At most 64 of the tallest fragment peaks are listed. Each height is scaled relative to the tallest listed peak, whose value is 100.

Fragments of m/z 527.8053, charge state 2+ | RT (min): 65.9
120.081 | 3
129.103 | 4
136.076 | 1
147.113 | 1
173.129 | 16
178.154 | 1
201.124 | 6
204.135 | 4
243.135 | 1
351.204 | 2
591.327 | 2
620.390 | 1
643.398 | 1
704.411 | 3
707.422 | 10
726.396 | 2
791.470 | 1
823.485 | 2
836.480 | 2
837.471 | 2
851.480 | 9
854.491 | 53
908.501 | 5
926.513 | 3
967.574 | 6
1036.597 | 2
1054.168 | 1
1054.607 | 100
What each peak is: 147.113 -> y1 | 204.135 -> y2 | 351.204 -> y3 | 620.390 -> y5 | 707.422 -> y6 | 854.491 -> y7 | 967.574 -> y8 | 201.124 -> b2 | 591.327 -> b5 | 704.411 -> b6 | 851.480 -> b7 | 908.501 -> b8 | 129.103 -> y1-H2O | 836.480 -> y7-H2O | 837.471 -> y7-NH3 | 173.129 -> a2 | 823.485 -> a7 | 1054.607 -> precursor | 120.081 -> imm(F)
Peptide candidates:
#1 SLFSRLFGK (prob. 99%)
Precursor mass error: -1.0 ppm | Matched intensity: 94% | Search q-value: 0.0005 | From protein: ADP-ribosylation factor 4 (ARF4, P18085) | Protein positions: 7-15 | Taxon: Homo sapiens | Order not fixed by the main ion series: none

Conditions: The material is from Homo sapiens. Recorded for this sample: strain: ECN90 beta-cell line; material: pancreatic beta cells; treatment: interferon-alpha; fraction: even HPLC fractions pool. Measurement was carried out with no protease digestion. Acquired on Q Exactive HF.